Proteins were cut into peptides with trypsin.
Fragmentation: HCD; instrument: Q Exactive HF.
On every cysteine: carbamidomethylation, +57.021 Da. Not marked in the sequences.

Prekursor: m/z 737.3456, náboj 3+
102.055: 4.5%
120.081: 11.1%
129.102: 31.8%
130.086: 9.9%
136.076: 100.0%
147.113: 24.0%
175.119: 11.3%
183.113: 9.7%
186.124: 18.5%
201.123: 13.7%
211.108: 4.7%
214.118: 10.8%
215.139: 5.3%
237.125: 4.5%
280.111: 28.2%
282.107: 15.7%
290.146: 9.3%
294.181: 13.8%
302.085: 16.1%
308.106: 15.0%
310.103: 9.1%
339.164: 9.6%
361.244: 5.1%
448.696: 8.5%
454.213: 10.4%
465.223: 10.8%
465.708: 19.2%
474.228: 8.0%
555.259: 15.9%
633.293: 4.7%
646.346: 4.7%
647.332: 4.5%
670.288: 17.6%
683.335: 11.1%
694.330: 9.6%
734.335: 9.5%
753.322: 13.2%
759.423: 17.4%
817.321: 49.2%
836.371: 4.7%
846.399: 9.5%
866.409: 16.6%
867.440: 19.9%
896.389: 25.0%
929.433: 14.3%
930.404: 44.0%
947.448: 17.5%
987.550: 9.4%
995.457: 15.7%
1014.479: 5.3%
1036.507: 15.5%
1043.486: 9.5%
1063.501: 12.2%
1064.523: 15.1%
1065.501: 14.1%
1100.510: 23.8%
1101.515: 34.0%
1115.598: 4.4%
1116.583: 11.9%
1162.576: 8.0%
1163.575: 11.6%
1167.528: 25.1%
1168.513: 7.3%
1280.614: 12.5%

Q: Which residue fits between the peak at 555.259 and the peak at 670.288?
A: Measured gap 115.029 versus residue mass 115.027: a match to aspartate (D).

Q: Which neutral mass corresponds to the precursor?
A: Neutral mass: 2209.015 Da; formula: (m/z − 1.00728) × 3.

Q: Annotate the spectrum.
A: 147.113 y1, 294.181 y2, 454.213 y3, 555.259 y4, 670.288 y5, 817.321 y6, 930.404 y7, 465.708 y7²⁺, 1043.486 y8, 1100.510 y9, 214.118 b2, 683.335 b6, 846.399 b7, 947.448 b8, 474.228 b8²⁺, 1167.528 b10, 1280.614 b11, 129.102 y1-H2O, 130.086 y1-NH3, 753.322 y6-CH4SO, 866.409 y7-CH4SO, 1036.507 y9-CH4SO, 929.433 b8-H2O, 465.223 b8-H2O²⁺, 186.124 a2, 280.111 internal CF-CO, 308.106 internal CF, 102.055 E immonium, 120.081 F immonium, 136.076 Y immonium

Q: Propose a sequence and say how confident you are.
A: NVKPDEYTYGLLM(+15.99)DTCFK
Reliability: confident, 99%

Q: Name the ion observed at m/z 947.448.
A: Assignment for m/z 947.448: b8, i.e. the first 8 residues (NVKPDEYT), charge 1+.